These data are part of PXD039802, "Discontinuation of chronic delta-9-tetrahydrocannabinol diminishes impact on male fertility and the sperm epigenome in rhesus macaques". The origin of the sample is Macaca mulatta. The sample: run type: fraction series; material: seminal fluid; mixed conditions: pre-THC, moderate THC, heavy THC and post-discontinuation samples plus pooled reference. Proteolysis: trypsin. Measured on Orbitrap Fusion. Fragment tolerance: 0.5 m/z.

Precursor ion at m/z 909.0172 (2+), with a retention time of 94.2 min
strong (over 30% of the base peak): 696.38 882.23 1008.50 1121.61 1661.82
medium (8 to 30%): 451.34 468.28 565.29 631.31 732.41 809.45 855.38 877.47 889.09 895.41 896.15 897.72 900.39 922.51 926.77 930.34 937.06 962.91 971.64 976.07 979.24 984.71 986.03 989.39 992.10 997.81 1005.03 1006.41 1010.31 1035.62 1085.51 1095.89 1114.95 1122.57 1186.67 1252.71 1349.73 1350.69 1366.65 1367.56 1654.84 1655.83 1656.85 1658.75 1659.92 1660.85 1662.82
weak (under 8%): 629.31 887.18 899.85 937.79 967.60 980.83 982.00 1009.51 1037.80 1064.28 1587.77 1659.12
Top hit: [TMTpro]-YYTYLIMNK[TMTpro] [99%]
Molecular formula: C74[13C]14H135N13[15N]4O21S | Theoretical neutral mass: 1816.0090 Da | Intensity explained: 41% | Cleavages seen: 8 of 8 | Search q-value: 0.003 | Order not shown by the fragments: none
What each peak is:
451.34 y1
468.28 b1
565.29 y2
631.31 b2
696.38 y3
732.41 b3
809.45 y4
877.47 b4-H2O
895.41 b4
899.85 precursor-H2O 2+
922.51 y5
1008.50 b5
1009.51 b5 13C
1085.51 y6
1121.61 b6
1122.57 b6 13C
1186.67 y7
1252.71 b7
1349.73 y8
1350.69 y8 13C
1366.65 b8
1367.56 b8 13C